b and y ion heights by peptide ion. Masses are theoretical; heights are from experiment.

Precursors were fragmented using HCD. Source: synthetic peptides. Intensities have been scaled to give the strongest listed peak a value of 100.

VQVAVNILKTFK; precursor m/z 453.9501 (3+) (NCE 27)
m=147.1128;h=9 y_1+
m=228.1343;h=51 b_2+
m=294.1812;h=3 y_2+
m=327.2027;h=6 b_3+
m=395.2289;h=9 y_3+
m=398.2398;h=6 b_4+
m=432.2711;h=12 y_7++
m=481.8053;h=29 y_8++
m=497.3082;h=4 b_5+
m=517.3239;h=50 y_9++
m=523.3239;h=12 y_4+
m=566.8581;h=100 y_10++
m=611.3511;h=2 b_6+
m=630.8873;h=16 y_11++
m=636.4079;h=23 y_5+
m=749.4920;h=12 y_6+
m=863.5349;h=33 y_7+
m=962.6033;h=14 y_8+
m=1033.6405;h=11 y_9+

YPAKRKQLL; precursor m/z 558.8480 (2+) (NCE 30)
m=245.1860;h=4 y_2+
m=261.1234;h=6 b_2+
m=332.1605;h=2 b_3+
m=428.7900;h=8 y_7++
m=436.7587;h=10 b_7++
m=477.3164;h=100 y_8++
m=493.3007;h=35 b_8++
m=657.4406;h=8 y_5+
m=744.4515;h=4 b_6+
m=785.5356;h=10 y_6+
m=856.5727;h=31 y_7+
m=872.5101;h=4 b_7+
m=953.6255;h=13 y_8+

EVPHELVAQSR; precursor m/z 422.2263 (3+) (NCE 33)
m=175.1190;h=18 y_1+
m=229.1183;h=4 b_2+
m=231.1270;h=3 y_4++
m=262.1510;h=21 y_2+
m=390.2096;h=40 y_3+
m=461.2467;h=100 y_4+
m=470.2540;h=27 y_8++
m=518.7803;h=11 y_9++
m=560.3151;h=25 y_5+
m=592.2725;h=2 b_5+
m=673.3992;h=23 y_6+
m=705.3566;h=1 b_6+
m=802.4418;h=40 y_7+
m=804.4250;h=3 b_7+
m=939.5007;h=5 y_8+

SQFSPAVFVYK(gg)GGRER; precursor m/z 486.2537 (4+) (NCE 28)
m=175.1190;h=7 y_1+
m=216.0979;h=11 b_2+
m=287.6564;h=2 y_5++
m=327.1738;h=1 y_7+++
m=360.1966;h=2 y_8+++
m=363.1663;h=3 b_3+
m=408.7254;h=4 y_6++
m=409.2194;h=8 y_9+++
m=442.2422;h=2 y_10+++
m=450.1983;h=6 b_4+
m=490.2570;h=51 y_7++
m=498.2722;h=27 y_12+++
m=527.2828;h=3 y_13+++
m=539.7913;h=58 y_8++
m=547.2511;h=3 b_5+
m=613.3254;h=100 y_9++
m=618.2882;h=19 b_6+
m=662.8597;h=27 y_10++
m=698.3782;h=9 y_11++
m=717.3566;h=11 b_7+
m=746.9046;h=19 y_12++
m=790.4206;h=3 y_13++
m=864.4250;h=2 b_8+
m=963.4935;h=3 b_9+

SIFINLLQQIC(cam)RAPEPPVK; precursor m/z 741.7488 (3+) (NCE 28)
m=147.1128;h=2 y_1+
m=201.1234;h=26 b_2+
m=348.1918;h=31 b_3+
m=440.2867;h=24 y_4+
m=447.2638;h=1 y_8++
m=461.2758;h=4 b_4+
m=527.2791;h=6 y_9++
m=575.3188;h=3 b_5+
m=583.8212;h=5 y_10++
m=647.8505;h=8 y_11++
m=666.3821;h=7 y_6+
m=688.4028;h=4 b_6+
m=711.8798;h=26 y_12++
m=737.4192;h=2 y_7+
m=768.4218;h=48 y_13++
m=824.9638;h=22 y_14++
m=881.9853;h=100 y_15++
m=938.5273;h=38 y_16++
m=1012.0615;h=69 y_17++

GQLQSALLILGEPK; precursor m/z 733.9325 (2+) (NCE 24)
m=147.1128;h=1 y_1+
m=186.0873;h=100 b_2+
m=244.1656;h=40 y_2+
m=299.1714;h=44 b_3+
m=373.2082;h=13 y_3+
m=385.2445;h=1 y_7++
m=427.2299;h=13 b_4+
m=430.2296;h=36 y_4+
m=514.2620;h=8 b_5+
m=543.3137;h=37 y_5+
m=584.8505;h=7 y_11++
m=585.2991;h=9 b_6+
m=641.3925;h=21 y_12++
m=656.3978;h=29 y_6+
m=698.3832;h=9 b_7+
m=705.4218;h=1 y_13++
m=769.4818;h=30 y_7+
m=811.4672;h=9 b_8+
m=882.5659;h=32 y_8+
m=924.5513;h=10 b_9+
m=953.6030;h=26 y_9+
m=1037.6354;h=5 b_10+
m=1040.6350;h=71 y_10+
m=1094.6569;h=4 b_11+
m=1168.6936;h=42 y_11+
m=1223.6995;h=4 b_12+
m=1281.7777;h=25 y_12+

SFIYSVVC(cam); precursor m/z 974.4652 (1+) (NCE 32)
m=179.0485;h=41 y_1+
m=235.1077;h=94 b_2+
m=278.1169;h=64 y_2+
m=348.1918;h=100 b_3+
m=377.1853;h=6 y_3+
m=464.2173;h=7 y_4+
m=511.2551;h=16 b_4+
m=598.2871;h=25 b_5+
m=697.3555;h=10 b_6+

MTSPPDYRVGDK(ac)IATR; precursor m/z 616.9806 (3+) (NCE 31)
m=175.1190;h=4 y_1+
m=233.0954;h=9 b_2+
m=347.2037;h=2 y_3+
m=460.2878;h=1 y_4+
m=529.3093;h=2 y_9++
m=610.8409;h=68 y_10++
m=630.3933;h=13 y_5+
m=668.3544;h=12 y_11++
m=716.8808;h=97 y_12++
m=765.4072;h=68 y_13++
m=802.4418;h=1 y_7+
m=808.9232;h=100 y_14++
m=859.4470;h=47 y_15++

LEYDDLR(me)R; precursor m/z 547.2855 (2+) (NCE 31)
m=175.1190;h=45 y_1+
m=243.1339;h=39 b_2+
m=287.1770;h=79 y_4++
m=344.6905;h=3 y_5++
m=406.1973;h=3 b_3+
m=426.2221;h=100 y_6++
m=458.3198;h=16 y_3+
m=490.7434;h=30 y_7++
m=573.3467;h=4 y_4+
m=851.4370;h=9 y_6+
m=919.4520;h=19 b_7+